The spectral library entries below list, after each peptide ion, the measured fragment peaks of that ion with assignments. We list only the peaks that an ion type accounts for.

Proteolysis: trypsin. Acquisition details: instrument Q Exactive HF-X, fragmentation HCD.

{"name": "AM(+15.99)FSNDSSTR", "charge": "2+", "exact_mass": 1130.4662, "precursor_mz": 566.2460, "m_z": [120.083, 155.083, 175.121, 219.082, 276.168, 366.151, 450.238, 534.250, 679.308, 766.340, 896.388, 913.411], "h": [9, 18, 17, 34, 6, 8, 15, 17, 17, 32, 7, 100], "ann": ["F immonium", "b2-CH4SO", "y1", "b2", "y2", "b3", "y4", "prec-CH4SO²⁺", "y6", "y7", "y8-NH3", "y8"]}
Confidence in the match: 0.99

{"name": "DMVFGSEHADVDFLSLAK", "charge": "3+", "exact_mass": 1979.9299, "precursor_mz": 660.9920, "m_z": [104.054, 120.083, 129.104, 130.088, 147.115, 200.142, 201.127, 218.154, 219.083, 247.078, 346.145, 418.272, 608.331, 678.429, 716.365, 744.880, 818.415, 867.948, 1007.557, 1078.594], "h": [7, 31, 26, 8, 23, 7, 11, 17, 100, 93, 15, 12, 17, 7, 8, 32, 73, 33, 11, 13], "ann": ["M immonium", "F immonium", "y1-H2O", "y1-NH3", "y1", "y2-H2O", "y2-NH3", "y2", "a2", "b2", "b3", "y4", "y11²⁺", "y6", "y13²⁺", "y14²⁺", "y15²⁺", "y16²⁺", "y9", "y10"]}
Confidence in the match: 0.99

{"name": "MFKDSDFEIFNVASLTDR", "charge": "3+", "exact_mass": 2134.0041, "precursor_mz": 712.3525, "m_z": [102.056, 104.054, 120.082, 175.121, 251.124, 391.200, 500.714, 504.285, 591.316, 662.355, 761.421, 875.467, 1000.421, 1005.503, 1022.536, 1113.506], "h": [8, 5, 100, 13, 5, 8, 5, 6, 29, 58, 15, 19, 18, 5, 12, 13], "ann": ["E immonium", "M immonium", "F immonium", "y1", "a2", "y3", "b8²⁺", "y4", "y5", "y6", "y7", "y8", "b8", "y9-NH3", "y9", "b9"]}
Confidence in the match: 0.99

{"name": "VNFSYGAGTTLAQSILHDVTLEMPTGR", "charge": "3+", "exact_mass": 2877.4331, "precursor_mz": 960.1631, "m_z": [104.054, 120.082, 136.077, 185.131, 197.094, 214.121, 361.191, 430.247, 448.223, 561.288, 684.862, 690.333, 722.328, 884.470, 904.458, 954.494, 991.528, 1003.525, 1042.057, 1070.572, 1106.104, 1118.577, 1126.090, 1134.605, 1216.134, 1255.625, 1259.655, 1333.164, 1368.704], "h": [25, 21, 24, 16, 16, 100, 27, 16, 16, 26, 22, 13, 12, 14, 20, 15, 29, 14, 14, 58, 16, 21, 15, 100, 37, 22, 50, 16, 33], "ann": ["M immonium", "F immonium", "Y immonium", "internal LA", "b2-NH3", "b2", "b3", "y4", "b4", "y5", "y12²⁺", "y6", "b7-NH3", "y16²⁺", "y8", "prec-NH3³⁺", "y18²⁺", "y9", "y19²⁺", "y20²⁺", "y21²⁺", "y10", "y22-NH3²⁺", "y22²⁺", "y23²⁺", "y11", "y24²⁺", "y25²⁺", "y12"]}
Confidence in the match: 0.99

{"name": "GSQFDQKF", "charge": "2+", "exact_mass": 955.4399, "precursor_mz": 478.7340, "m_z": [101.073, 117.068, 120.082, 127.052, 145.063, 166.089, 255.112, 294.184, 397.701, 422.241, 469.734, 537.272, 684.341, 795.380], "h": [74, 17, 100, 13, 16, 21, 13, 27, 16, 33, 54, 16, 25, 10], "ann": ["Q immonium", "a2", "F immonium", "b2-H2O", "b2", "y1", "b3-H2O", "y2", "y6-H2O²⁺", "y3", "prec-H2O²⁺", "y4", "y5", "y6-NH3"]}
Confidence in the match: 0.99

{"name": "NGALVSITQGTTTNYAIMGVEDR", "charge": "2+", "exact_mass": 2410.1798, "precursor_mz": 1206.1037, "m_z": [136.077, 172.074, 175.122, 215.117, 242.152, 243.112, 290.150, 328.200, 339.170, 341.221, 356.197, 419.193, 427.273, 438.242, 455.268, 518.261, 524.287, 525.275, 542.301, 575.286, 637.378, 655.391, 706.327, 738.428, 756.438, 819.411, 890.451, 1053.520, 1167.560, 1268.616, 1369.657, 1470.703, 1527.732, 1638.757, 1655.792, 1756.845, 1956.973], "h": [5, 16, 21, 10, 9, 100, 13, 5, 15, 6, 87, 30, 10, 18, 29, 7, 19, 11, 13, 46, 17, 8, 62, 9, 6, 27, 23, 11, 16, 17, 18, 15, 47, 6, 15, 41, 15], "ann": ["Y immonium", "b2", "y1", "a3", "internal GAL", "b3", "y2", "a4", "b4-NH3", "internal GALV", "b4", "y3", "a5", "b5-NH3", "b5", "y4", "b6-H2O", "b6-NH3", "b6", "y5", "b7-H2O", "b7", "y6", "b8-H2O", "b8", "y7", "y8", "y9", "y10", "y11", "y12", "y13", "y14", "y15-NH3", "y15", "y16", "y18"]}
Confidence in the match: 0.90